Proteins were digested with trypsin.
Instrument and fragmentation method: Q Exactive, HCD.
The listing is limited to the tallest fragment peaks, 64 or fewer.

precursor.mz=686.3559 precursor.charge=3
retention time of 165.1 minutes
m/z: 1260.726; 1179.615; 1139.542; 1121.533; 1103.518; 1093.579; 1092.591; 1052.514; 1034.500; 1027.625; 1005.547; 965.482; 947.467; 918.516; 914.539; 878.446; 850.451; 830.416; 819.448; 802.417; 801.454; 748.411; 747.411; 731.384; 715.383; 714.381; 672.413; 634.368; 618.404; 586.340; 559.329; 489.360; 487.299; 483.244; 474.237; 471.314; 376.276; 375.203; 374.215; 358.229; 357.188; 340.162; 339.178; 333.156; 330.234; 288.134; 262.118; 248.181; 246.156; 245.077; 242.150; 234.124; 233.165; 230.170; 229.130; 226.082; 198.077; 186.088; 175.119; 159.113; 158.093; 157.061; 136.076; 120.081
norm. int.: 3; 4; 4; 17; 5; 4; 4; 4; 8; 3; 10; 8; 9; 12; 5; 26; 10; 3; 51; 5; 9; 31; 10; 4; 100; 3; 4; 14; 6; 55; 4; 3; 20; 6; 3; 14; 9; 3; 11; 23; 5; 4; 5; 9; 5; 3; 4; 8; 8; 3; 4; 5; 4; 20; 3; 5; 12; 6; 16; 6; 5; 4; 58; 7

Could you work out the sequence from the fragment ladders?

Precursor (3+) at m/z 686.3559: neutral mass 2056.046 Da.

y ladder from the C-terminus, baseline water + proton = 19.018:
y1 175.119: +156.101 = R
y2 246.156: +71.037 = A
y3 374.215: +128.059 = Q
y4 487.299: +113.084 = L/I
y5 634.368: +147.069 = F
y6 748.411: +114.043 = N
y7 819.448: +71.037 = A
y8 918.516: +99.068 = V
y9 1005.547: +87.031 = S
y10 1092.591: +87.044 = S
y11 1179.615: +87.024 = S
From the last y ion to the whole peptide (MH+): 877.44 = a gap, left open

Start at 1.007 (a proton) and follow the b series from the N-terminus:
b1 358.229: +357.222 = Q with the terminal +229.16
b2 471.314: +113.085 = L/I
b3 586.340: +115.026 = D
b4 715.383: +129.043 = E
b5 878.446: +163.063 = Y
b6 965.482: +87.036 = S
b7 1052.514: +87.032 = S
b8 1139.542: +87.028 = S

Matched to [TMT6plex]-QLDEYSSSVANFLQAR, 2056.043 Da calc. Telling L from I takes more than these masses.

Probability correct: 0.99
Labelled peaks: immonium F 120.081, immonium Y 136.076, y1-NH3 158.093, y1 175.119, internal AN 186.088, y2-NH3 229.130, cleaved tag 230.170, internal NF-CO 234.124, internal LQ 242.150, internal DE 245.077, y2 246.156, internal NF 262.118, a1 330.234, internal ANF 333.156, y3-NH3 357.188, b1 358.229, y3 374.215, internal NFL 375.203, b2 471.314, y4 487.299, b3 586.340, y5 634.368, b4 715.383, y6-NH3 731.384, y6 748.411, y7-NH3 802.417, y7 819.448, a5 850.451, b5 878.446, y8 918.516, b6-H2O 947.467, b6 965.482, y9 1005.547, b7-H2O 1034.500, b7 1052.514, y10 1092.591, b8-H2O 1121.533, b8 1139.542, y11 1179.615